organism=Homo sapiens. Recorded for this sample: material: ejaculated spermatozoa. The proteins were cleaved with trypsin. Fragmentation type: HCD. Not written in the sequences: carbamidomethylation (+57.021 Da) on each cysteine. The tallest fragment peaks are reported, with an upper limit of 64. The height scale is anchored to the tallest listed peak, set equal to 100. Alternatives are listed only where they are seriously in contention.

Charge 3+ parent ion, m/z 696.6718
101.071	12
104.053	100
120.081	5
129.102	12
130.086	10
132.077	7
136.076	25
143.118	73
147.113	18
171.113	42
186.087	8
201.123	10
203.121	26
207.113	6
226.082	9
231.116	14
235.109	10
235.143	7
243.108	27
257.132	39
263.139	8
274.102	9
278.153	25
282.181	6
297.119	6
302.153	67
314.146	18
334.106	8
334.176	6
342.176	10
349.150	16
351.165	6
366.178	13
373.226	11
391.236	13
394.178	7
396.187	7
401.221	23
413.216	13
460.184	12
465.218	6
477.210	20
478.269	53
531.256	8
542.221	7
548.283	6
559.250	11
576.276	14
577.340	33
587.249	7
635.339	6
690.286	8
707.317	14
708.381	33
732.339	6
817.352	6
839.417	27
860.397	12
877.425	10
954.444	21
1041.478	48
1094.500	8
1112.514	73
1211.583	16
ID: GLMVYANQVASDMMVSLMK (99%)
Mods: none
Elemental formula: C89H150N22O27S4
Monoisotopic mass: 2086.9924 Da
Share of listed intensity explained: 84%
Bond coverage: 14 of 18
Protein: A-kinase anchor protein 4 (AKAP4, Q5JQC9)
Protein positions: 332-350
Taxon: Homo sapiens
Neutral mass: 2086.994 Da
Order not shown by the fragments: G1-L2, Y5-Q8
Matched peaks: 101.071 is Imm-Q | 104.053 is Imm-M | 129.102 is y1-H2O | 130.086 is y1-NH3 | 136.076 is Imm-Y | 143.118 is a2 | 147.113 is y1 | 171.113 is b2 | 186.087 is internal AN | 201.123 is internal SL | 203.121 is internal MV-CO | 207.113 is internal YA-CO | 231.116 is internal MV | 235.109 is internal YA | 235.143 is internal VY-CO | 243.108 is internal NQ | 263.139 is internal VY | 274.102 is internal ASD | 278.153 is y2 | 302.153 is b3 | 314.146 is internal ANQ | 334.106 is internal SDM | 334.176 is internal VYA | 342.176 is internal NQV | 349.150 is internal YAN | 373.226 is y3-H2O | 391.236 is y3 | 394.178 is internal MVY | 401.221 is b4 | 413.216 is internal ANQV | 465.218 is internal MVYA | 477.210 is internal YANQ | 478.269 is y4 | 577.340 is y5 | 708.381 is y6 | 732.339 is b7-NH3 | 839.417 is y7 | 860.397 is b8-NH3 | 877.425 is b8 | 954.444 is y8 | 1041.478 is y9 | 1094.500 is y10-H2O | 1112.514 is y10 | 1211.583 is y11